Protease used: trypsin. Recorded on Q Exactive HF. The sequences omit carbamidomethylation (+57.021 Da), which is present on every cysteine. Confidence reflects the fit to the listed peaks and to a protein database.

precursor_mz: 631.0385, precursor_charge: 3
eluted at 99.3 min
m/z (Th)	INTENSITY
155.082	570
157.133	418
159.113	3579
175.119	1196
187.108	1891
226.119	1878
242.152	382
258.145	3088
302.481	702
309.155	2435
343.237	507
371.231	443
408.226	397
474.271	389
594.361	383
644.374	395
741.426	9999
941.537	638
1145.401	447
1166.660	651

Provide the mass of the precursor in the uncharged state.
Take the m/z, subtract 1.00728, multiply what remains by 3, and you get 1890.094 Da.

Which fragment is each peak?
y1 +R 175.12, y4 +AVE 474.27, y6 +GL 644.37, y7 +P 741.43, y9 +TV 941.54, y11 +PQ 1166.66, b2 +SV 187.11, b3 +A 258.15, b4 +I 371.23, b7-H2O 594.36, a2 159.11, a4 343.24, internal PG 155.08, internal PQ 226.12, internal LAG 242.15

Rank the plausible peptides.
SVAILAGLPQTVPGLAVER
Confidence in the match: 99%